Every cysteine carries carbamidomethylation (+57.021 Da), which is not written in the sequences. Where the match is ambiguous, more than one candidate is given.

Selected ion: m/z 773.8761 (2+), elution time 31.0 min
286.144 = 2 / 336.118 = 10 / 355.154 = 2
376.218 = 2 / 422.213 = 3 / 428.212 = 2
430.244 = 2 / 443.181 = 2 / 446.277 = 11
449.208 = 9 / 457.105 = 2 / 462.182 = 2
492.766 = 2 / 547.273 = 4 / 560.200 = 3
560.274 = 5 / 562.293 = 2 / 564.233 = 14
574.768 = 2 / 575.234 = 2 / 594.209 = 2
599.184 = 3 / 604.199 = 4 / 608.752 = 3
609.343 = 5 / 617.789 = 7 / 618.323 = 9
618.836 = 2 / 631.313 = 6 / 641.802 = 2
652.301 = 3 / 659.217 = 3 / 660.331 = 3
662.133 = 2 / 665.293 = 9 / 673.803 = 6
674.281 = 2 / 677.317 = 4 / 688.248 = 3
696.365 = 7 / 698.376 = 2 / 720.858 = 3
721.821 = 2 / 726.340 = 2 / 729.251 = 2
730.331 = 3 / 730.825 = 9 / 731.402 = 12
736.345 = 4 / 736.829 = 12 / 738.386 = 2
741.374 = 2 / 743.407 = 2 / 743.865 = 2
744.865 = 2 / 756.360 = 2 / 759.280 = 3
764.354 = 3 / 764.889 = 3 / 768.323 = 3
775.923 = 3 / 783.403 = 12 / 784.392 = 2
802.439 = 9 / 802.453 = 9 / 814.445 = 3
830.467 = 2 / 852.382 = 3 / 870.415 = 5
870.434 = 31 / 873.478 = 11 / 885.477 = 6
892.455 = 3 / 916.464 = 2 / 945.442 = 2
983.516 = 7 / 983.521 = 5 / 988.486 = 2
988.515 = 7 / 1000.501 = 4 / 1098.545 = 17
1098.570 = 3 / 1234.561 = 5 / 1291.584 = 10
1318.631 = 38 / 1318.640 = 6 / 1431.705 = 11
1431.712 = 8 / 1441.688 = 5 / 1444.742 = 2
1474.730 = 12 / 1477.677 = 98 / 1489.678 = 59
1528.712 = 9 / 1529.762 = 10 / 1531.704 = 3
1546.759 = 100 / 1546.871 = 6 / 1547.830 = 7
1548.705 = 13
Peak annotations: 446.277 [y4], 609.343 [y5 +Y], 696.365 [y6 +S], 783.403 [y7 +S], 870.434 [y8 +S], 983.516 [y9 +I], 1098.545 [y10 +D], 631.313 [y11 2+ +Y], 1318.631 [y12 +G], 1431.712 [y13 +L], 286.144 [b3 +DLG], 449.208 [b4 +Y], 564.233 [b5 +D], 677.317 [b6 +I], 764.354 [b7 +S], 336.118 [GYD internal]
Ranked matches: {"DLGYDISSSYGKNK": "very high, 99%"}
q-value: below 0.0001 | Protein match: Aerolysin family beta-barrel pore-forming toxin (D1632_08630, A0A3M7LCF7) | Protein's organism: Chryseobacterium nematophagum | Order not shown by the fragments: G11-K14

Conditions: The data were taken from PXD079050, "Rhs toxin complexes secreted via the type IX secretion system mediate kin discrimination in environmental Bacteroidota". Taxonomy: Chryseobacterium nematophagum. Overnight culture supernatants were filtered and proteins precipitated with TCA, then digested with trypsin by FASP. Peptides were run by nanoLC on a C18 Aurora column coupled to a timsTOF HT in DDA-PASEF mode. Recorded for this sample: material: culture supernatant (secreted proteins); genotype: wild type; time: overnight culture; extract: TCA precipitation. Peptides were produced with trypsin as the protease. Data were collected on timsTOF HT.